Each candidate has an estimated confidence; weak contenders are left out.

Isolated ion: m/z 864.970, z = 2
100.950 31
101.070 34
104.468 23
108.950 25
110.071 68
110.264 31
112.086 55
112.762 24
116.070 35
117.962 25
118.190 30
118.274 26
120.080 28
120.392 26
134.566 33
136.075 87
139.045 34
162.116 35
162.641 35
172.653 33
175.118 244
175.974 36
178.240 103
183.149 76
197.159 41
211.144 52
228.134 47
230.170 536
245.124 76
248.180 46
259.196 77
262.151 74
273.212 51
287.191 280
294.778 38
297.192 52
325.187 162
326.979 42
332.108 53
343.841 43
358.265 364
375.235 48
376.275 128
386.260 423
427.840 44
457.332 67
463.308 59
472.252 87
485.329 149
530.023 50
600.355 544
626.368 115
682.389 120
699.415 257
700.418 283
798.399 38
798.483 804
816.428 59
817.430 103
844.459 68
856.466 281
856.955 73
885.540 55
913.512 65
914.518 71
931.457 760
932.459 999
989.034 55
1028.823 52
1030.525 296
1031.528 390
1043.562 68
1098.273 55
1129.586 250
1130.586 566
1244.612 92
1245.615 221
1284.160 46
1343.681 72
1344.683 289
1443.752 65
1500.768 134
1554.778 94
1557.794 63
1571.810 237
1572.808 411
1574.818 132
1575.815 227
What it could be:
  [+229.1629]-GVVDSEDVPLNLSR | 0.99
Theoretical neutral mass: 1727.9257 Da | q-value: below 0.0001 | Species: Felis catus | Measured neutral mass: 1727.925 Da
Matched peaks: 112.086 [imm R-NH3], 175.118 [y1], 183.149 [internal-PL-CO], 211.144 [internal-PL], 228.134 [internal-LN], 230.170 [whole tag], 245.124 [y2-NH3], 259.196 [a1], 262.151 [y2], 287.191 [b1], 325.187 [internal-PLN], 332.108 [internal-DSE], 358.265 [a2], 375.235 [y3], 386.260 [b2], 457.332 [a3], 472.252 [y4-NH3], 485.329 [b3], 600.355 [b4], 682.389 [y6-NH3], 699.415 [y6], 798.483 [y7], 816.428 [b6], 913.512 [y8], 914.518 [y8 isotope], 931.457 [b7], 1030.525 [b8], 1129.586 [y10], 1244.612 [y11], 1343.681 [y12]

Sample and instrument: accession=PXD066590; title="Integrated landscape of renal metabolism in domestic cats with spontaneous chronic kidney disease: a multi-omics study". The specimen is from Felis catus. Conditions of this sample: material: kidney cortex. Proteins were proteolysed with trypsin. Measured on Orbitrap Fusion Lumos.